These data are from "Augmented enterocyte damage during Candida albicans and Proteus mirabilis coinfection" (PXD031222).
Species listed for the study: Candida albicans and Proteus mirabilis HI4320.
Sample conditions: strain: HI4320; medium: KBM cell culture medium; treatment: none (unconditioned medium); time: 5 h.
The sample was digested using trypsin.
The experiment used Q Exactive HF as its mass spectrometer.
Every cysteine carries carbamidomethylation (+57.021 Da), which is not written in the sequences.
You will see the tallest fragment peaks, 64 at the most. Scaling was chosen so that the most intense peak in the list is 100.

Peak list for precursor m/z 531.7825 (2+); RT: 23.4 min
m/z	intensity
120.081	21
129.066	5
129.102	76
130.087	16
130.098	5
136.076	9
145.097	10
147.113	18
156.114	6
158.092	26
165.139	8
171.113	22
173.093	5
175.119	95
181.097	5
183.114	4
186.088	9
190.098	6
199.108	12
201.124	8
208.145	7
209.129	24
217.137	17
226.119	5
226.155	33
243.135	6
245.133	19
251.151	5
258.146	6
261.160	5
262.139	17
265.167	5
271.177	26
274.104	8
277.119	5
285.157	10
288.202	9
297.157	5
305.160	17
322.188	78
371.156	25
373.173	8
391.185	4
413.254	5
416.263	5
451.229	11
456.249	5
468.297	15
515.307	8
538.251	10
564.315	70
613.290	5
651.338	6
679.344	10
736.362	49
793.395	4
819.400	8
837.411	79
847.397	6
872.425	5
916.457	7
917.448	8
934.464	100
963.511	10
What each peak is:
imm(F) 120.081
y1-NH3 158.092
internal PT-CO 171.113
y1 175.119
internal PT-H2O 181.097
internal PT 199.108
b2-H2O 208.145
b2-NH3 209.129
b2 226.155
internal IE 243.135
internal TGD 274.104
internal EF 277.119
y2-NH3 305.160
y2 322.188
internal PTGD 371.156
y3 451.229
y4 564.315
y5 679.344
y6 736.362
y7-H2O 819.400
y7 837.411
y8-H2O 916.457
y8 934.464
Sequences that fit:
1) KPTGDIEFR (99%)
Mods: none; Molecular formula: C47H75N13O15; Calculated monoisotopic mass: 1061.5506 Da; Matched intensity: 63%; Backbone bonds with an ion: 8 of 8; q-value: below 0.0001; Protein: Lipid A export ATP-binding/permease protein (msbA, B4ET30); Taxon: Proteus mirabilis; Neutral mass: 1061.550 Da